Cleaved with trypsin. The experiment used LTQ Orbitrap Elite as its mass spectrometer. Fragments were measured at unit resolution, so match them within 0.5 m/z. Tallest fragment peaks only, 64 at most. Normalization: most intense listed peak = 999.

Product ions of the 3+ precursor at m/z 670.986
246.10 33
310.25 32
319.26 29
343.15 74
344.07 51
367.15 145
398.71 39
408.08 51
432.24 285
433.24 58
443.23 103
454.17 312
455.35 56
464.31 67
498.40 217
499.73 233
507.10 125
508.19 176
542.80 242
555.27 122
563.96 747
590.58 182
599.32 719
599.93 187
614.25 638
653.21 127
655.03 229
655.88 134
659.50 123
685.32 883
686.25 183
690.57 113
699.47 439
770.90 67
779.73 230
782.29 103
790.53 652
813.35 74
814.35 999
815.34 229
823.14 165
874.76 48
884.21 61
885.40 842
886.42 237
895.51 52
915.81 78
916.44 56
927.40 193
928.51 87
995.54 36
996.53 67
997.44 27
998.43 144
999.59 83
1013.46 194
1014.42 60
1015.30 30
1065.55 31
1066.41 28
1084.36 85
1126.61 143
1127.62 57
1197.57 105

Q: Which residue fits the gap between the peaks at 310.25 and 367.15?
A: gap=56.90; residue=glycine (G); residue mass=57.02

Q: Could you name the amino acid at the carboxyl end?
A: Arginine, R.

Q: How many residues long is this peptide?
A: Number of residues: 19.

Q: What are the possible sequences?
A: IK(+4.03)ADPDGPEAQAEAC(+57.02)SGER(+6.02)
P(correct): 99%

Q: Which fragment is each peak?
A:
y(2)	310.25
y(3)	367.15
y(4)	454.17
y(5)	614.25
y(6)	685.32
y(6)^2	343.15
y(7)	814.35
y(8)	885.40
y(8)^2	443.23
y(9)	1013.46
y(9)^2	507.10
y(10)	1084.36
y(10)^2	542.80
y(15)^2	790.53
b(2)	246.10
b(4)	432.24
b(9)	927.40
b(9)^2	464.31
b(10)	998.43
b(10)^2	499.73
b(11)	1126.61
b(11)^2	563.96
b(12)	1197.57
b(12)^2	599.32
b(14)^2	699.47
b(15)^2	779.73
b(16)^2	823.14
b(18)^2	915.81
y(9)-H2O^2	498.40
b(13)-H2O^2	655.03
b(14)-H2O^2	690.57
b(11)-NH3^2 or b(11)-H2O^2	555.27
b(4) M+1	433.24
y(6) M+1	686.25
y(7) M+1	815.34
y(8) M+1	886.42
b(9) M+1	928.51
b(10) M+1	999.59
y(9) M+1	1014.42
b(11) M+1	1127.62